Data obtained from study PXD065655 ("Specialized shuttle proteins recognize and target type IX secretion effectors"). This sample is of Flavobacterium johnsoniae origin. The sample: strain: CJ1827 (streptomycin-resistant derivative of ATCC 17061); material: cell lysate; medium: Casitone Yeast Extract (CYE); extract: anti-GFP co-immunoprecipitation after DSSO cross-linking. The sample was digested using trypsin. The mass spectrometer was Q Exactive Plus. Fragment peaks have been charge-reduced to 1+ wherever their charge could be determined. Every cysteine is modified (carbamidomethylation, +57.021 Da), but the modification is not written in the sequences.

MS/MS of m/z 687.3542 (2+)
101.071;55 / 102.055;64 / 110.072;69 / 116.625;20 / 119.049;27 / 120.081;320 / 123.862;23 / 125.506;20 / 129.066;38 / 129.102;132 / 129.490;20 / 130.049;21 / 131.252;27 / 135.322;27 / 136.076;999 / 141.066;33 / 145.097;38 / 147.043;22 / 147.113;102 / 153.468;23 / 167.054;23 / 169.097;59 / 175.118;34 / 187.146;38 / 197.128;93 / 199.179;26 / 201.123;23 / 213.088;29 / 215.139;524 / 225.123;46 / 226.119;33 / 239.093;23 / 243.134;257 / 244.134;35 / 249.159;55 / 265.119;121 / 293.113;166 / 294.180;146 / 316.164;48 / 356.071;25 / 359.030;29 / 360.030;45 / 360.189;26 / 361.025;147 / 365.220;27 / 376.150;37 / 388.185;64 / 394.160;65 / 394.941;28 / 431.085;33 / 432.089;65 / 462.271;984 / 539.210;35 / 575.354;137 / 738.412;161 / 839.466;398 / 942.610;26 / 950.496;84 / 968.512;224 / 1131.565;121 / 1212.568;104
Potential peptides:
1. ELYETYLPAFK [confident, 99%]
Modifications: none | Chemical formula: C67H96N12O19 | Calculated mass: 1372.6915 Da | Error: +1.7 ppm | Explained intensity: 79% | Bond coverage: 9 of 10 | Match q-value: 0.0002 | Observed mass: 1372.694 Da | Order not fixed by the main ion series: E1-L2
Assigned peaks:
* 102.06 = a_1
* 120.08 = imm(F)
* 129.10 = y_1-H2O
* 136.08 = imm(Y)
* 147.11 = y_1
* 169.10 = internal PA
* 215.14 = a_2
* 225.12 = b_2-H2O
* 243.13 = b_2
* 265.12 = internal TY
* 293.11 = internal YE
* 294.18 = y_2
* 316.16 = internal PAF
* 365.22 = y_3
* 376.15 = internal YET-H2O
* 388.19 = b_3-H2O
* 394.16 = internal YET
* 462.27 = y_4
* 575.35 = y_5
* 738.41 = y_6
* 839.47 = y_7
* 950.50 = y_8-H2O
* 968.51 = y_8
* 1131.57 = y_9